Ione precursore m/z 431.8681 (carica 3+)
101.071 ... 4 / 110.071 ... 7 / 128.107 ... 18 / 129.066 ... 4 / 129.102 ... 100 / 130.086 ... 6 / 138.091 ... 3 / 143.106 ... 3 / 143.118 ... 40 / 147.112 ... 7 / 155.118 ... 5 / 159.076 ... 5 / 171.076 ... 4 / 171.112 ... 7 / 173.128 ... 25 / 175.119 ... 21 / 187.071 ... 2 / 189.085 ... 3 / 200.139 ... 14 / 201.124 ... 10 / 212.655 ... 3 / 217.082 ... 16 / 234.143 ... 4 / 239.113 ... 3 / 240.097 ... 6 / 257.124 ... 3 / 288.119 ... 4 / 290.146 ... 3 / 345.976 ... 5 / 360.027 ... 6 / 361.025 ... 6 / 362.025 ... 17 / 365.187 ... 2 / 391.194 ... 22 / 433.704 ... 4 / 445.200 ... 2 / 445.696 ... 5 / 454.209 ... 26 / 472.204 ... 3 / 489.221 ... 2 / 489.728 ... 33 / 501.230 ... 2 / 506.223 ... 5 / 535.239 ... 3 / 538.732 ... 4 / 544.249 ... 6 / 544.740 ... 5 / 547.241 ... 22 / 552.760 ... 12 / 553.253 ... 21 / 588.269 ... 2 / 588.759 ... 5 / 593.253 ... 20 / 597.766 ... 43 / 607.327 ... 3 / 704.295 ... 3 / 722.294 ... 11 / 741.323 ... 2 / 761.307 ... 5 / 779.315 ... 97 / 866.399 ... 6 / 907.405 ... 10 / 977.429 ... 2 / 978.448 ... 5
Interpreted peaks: 175.119: y1, 290.146: y2, 391.194: y3, 506.223: y4, 593.253: y5, 722.294: y6, 779.315: y7, 907.405: y8, 454.209: y8++, 978.448: y9, 489.728: y9++, 547.241: y10++, 597.766: y11++, 201.124: b2, 761.307: y7-H2O, 445.200: y8-H2O++, 445.696: y8-NH3++, 538.732: y10-NH3++, 588.759: y11-H2O++, 173.128: a2, 159.076: internal DA-CO, 187.071: internal DA, 189.085: internal TD-CO, 200.139: internal AK, 217.082: internal TD, 288.119: internal TDA
Peptide call: VTDAKGESDTDR
Match confidence: 99%
Share of listed intensity explained: 55%
Bonds covered: 11 of 11
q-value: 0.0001
Precursor neutral mass: 1292.582 Da
Order not fixed by the main ion series: none

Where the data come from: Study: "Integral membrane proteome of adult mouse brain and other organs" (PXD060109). The sample was taken from Mus musculus. The sample: genotype: wild type; material: intestine; extract: integral membrane fraction (carbonate-extracted); time: adult. Protease: trypsin.